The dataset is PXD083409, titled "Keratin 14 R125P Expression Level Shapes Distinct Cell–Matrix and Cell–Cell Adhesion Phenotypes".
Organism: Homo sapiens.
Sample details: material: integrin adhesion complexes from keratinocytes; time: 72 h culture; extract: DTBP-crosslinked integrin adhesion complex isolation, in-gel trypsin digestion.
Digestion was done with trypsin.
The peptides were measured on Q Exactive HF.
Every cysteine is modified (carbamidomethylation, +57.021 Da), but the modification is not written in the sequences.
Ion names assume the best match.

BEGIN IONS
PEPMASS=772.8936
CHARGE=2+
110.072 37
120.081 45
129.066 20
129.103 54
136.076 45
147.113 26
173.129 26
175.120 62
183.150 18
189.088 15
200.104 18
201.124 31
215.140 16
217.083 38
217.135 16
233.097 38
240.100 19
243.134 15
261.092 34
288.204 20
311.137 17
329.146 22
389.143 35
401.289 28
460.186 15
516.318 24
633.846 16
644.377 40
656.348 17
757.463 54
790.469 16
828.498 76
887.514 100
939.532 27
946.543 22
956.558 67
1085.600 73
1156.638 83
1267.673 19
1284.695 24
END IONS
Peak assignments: 175.120 is y1, 288.204 is y2, 401.289 is y3, 516.318 is y4, 644.377 is y5, 757.463 is y6, 828.498 is y7, 956.558 is y8, 1085.600 is y9, 1156.638 is y10, 1284.695 is y11, 261.092 is b2, 460.186 is b4, 939.532 is y8-NH3, 1267.673 is y11-NH3, 633.846 is y11-H2O²⁺, 233.097 is a2, 200.104 is internal QA, 329.146 is internal Q[+0.9840]QA
Putative IDs:
1) MQ[+0.9840]QAEQALQDILR [98%]
Modified residues: deamidation on Q2
Formula: C64H109N19O23S
Precursor error: +4.0 ppm
Share of listed intensity explained: 54%
Measured neutral mass: 1543.773 Da
Order taken from the database: M1-Q2